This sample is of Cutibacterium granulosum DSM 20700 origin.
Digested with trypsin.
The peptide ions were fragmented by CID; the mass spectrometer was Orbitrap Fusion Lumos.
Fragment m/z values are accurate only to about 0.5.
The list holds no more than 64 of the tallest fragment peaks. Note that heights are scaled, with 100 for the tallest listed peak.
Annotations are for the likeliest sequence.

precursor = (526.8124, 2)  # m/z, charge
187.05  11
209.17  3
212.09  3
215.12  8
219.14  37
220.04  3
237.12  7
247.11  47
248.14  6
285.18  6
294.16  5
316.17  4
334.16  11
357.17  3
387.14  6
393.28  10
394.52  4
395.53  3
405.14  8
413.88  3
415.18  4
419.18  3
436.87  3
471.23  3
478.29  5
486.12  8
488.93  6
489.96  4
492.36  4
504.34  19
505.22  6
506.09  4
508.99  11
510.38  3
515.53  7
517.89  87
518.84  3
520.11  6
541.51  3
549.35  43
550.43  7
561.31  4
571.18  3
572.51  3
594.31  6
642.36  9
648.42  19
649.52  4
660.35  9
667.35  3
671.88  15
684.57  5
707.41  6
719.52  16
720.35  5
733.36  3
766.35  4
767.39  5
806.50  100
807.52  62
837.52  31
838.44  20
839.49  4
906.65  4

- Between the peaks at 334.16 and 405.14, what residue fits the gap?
  Observed difference: 70.98. Matching residue: alanine (A). Residue mass: 71.04.

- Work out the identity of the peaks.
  [(294.16, "y2"), (393.28, "y3"), (492.36, "y4"), (549.35, "y5"), (648.42, "y6"), (719.52, "y7"), (806.50, "y8"), (247.11, "b2"), (334.16, "b3"), (405.14, "b4"), (504.34, "b5"), (561.31, "b6"), (660.35, "b7"), (906.65, "b9"), (316.17, "b3-H2O"), (387.14, "b4-H2O"), (642.36, "b7-H2O"), (219.14, "a2"), (517.89, "parent-H2O²⁺"), (505.22, "b5+i"), (550.43, "y5+i"), (649.52, "y6+i"), (720.35, "y7+i"), (807.52, "y8+i")]

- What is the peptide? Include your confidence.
  VFSAVGVVFK
How sure: 99%
Close rivals: none close

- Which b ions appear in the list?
  b2, b3, b4, b5, b6, b7 and b9.